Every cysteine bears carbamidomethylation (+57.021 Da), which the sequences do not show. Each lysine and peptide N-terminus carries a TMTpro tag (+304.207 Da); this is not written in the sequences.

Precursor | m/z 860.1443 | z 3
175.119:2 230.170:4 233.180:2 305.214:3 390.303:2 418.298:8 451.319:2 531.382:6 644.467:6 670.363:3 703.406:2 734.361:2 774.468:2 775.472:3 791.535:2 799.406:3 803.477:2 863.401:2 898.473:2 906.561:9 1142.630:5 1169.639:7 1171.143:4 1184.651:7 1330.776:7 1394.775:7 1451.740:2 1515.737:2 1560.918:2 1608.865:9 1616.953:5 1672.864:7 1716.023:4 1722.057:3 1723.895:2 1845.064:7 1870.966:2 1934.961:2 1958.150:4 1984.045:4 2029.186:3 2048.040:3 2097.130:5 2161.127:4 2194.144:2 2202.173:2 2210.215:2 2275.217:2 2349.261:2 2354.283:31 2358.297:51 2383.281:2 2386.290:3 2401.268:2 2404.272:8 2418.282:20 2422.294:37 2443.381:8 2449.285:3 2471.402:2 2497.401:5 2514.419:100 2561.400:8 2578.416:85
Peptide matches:
#1 LLLFDYDKVELANM[+15.9949]NR [99%]
Theoretical neutral mass: 2577.4122 Da
Precursor error: -0.4 ppm
Share of listed intensity explained: 40%
Bonds covered: 12 of 15
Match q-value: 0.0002
Organism: Rattus norvegicus
Measured neutral mass: 2577.411 Da
Peak labels:
- 2578.416: parent
- 906.561: b5
- 1608.865: y11-64
- 418.298: b1
- 1330.776: y9-64
- 1672.864: y11
- 1845.064: b10
- 1184.651: b7
- 1394.775: y9
- 531.382: b2
- 644.467: b3
- 1616.953: b8
- 2097.130: y15-64
- 1984.045: y14-64
- 2161.127: y15
- 1958.150: b11
- 1716.023: b9
- 305.214: intact tag
- 2048.040: y14
- 2386.290: b15-18
- 2029.186: b12
- 670.363: y6-64
- 799.406: y7-64
- 791.535: b4
- 175.119: y1
- 1870.966: y13-64
- 1934.961: y13
- 863.401: y7
- 390.303: a1
- 1723.895: y12-64
- 734.361: y6
- 898.473: y8-64

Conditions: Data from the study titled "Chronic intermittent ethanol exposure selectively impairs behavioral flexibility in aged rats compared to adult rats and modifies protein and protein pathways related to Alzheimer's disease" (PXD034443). The sample analysed here came from Rattus norvegicus. Conditions of this sample: material: hippocampus; time: aged (70 weeks old at start); tmt mix: ethanol gavage and water gavage rats; fraction: 16. The digestion used trypsin. The spectra were recorded on Q Exactive HF.